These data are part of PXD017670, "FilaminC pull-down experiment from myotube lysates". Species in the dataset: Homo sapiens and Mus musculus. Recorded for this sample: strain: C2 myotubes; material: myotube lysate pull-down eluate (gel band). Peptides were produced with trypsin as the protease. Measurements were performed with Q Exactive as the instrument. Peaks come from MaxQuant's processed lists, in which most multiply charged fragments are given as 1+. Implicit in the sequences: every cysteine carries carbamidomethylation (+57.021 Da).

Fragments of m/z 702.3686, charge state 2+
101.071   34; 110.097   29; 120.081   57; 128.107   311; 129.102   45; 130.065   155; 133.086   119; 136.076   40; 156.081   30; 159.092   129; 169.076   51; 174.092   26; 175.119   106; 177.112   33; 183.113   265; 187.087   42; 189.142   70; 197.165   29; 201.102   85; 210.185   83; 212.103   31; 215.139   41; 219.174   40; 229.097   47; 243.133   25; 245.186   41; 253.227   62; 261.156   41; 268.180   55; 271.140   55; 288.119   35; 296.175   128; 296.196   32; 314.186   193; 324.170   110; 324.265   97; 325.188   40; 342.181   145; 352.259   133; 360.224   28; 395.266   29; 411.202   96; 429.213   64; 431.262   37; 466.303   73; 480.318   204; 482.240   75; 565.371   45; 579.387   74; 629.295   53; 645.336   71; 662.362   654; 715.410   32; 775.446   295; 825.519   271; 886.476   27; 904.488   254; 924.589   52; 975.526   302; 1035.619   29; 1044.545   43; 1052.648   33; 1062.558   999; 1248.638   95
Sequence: (ac)-LWSAEIPNLYR (confidence 80%)
Explained peaks:
a1 128.107
immonium Y 136.076
immonium W 159.092
y1 175.119
int PN 212.103
int EI-CO 215.139
int EI 243.133
int SAE 288.119
a2 314.186
b2-H2O 324.170
int IPN 325.188
b2 342.181
b3-H2O 411.202
b3 429.213
b4-H2O 482.240
b5 629.295
y5-NH3 645.336
y5 662.362
y6 775.446
y7-H2O 886.476
y7 904.488
y8 975.526
y9-H2O 1044.545
y9 1062.558
y10 1248.638